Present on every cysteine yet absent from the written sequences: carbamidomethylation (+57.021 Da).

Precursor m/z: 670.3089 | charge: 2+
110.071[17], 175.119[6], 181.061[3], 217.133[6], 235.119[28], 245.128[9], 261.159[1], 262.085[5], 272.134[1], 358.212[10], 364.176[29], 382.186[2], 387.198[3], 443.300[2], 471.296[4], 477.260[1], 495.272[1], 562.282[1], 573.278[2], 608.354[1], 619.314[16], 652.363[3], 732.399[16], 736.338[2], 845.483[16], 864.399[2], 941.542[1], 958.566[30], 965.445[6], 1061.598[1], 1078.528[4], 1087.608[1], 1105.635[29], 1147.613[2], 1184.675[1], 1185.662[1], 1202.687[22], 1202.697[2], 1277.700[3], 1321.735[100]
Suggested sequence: NM[Oxidation]ITQYWPDR, 90%
Theoretical neutral mass: 1338.6027 Da
Precursor mass error: +0.4 ppm
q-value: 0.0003
Neutral mass: 1338.603 Da
Annotation:
y1 +R	175.119
y3 +PD	387.198
y4 +W	573.278
y5 +Y	736.338
y6 +Q	864.399
y7 +T	965.445
y8 +I	1078.528
b2 +NM[Oxidation]	262.085
y2-H2O	272.134

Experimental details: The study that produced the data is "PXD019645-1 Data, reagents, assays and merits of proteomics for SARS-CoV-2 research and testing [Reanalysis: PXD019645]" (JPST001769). Proteolysis: trypsin. Which instrument? Orbitrap Fusion Lumos.